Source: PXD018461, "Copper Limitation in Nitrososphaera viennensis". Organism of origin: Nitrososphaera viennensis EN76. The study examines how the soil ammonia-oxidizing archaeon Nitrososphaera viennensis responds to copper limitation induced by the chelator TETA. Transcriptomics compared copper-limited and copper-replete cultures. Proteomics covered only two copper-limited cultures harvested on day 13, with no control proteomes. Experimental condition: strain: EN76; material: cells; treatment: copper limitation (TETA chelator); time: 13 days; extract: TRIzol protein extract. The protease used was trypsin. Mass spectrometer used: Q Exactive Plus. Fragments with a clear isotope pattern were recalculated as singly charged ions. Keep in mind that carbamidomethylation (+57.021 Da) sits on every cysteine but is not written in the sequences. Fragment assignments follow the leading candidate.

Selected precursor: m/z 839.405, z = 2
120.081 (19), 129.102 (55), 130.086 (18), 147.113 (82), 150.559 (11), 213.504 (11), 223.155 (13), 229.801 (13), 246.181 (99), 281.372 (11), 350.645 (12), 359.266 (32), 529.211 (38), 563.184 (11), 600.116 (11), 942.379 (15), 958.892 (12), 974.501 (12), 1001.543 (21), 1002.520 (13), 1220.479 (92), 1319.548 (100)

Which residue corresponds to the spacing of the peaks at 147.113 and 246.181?
Observed 99.068, residue mass 99.068, matched to valine (V).

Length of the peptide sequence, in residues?
15 residues.

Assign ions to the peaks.
y1 = 147.113; y2 = 246.181; y3 = 359.266; y9 = 1001.543; b9 = 942.379; b10++ = 529.211; b11 = 1220.479; b12 = 1319.548; y1-H2O = 129.102; y1-NH3 = 130.086; immonium F = 120.081

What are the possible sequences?
- FDGGYHGAHDYVLVK: confident, 99%

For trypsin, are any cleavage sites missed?
No missed sites.

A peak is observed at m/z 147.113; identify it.
m/z 147.113 is y1: the last residue (K), charge 1+.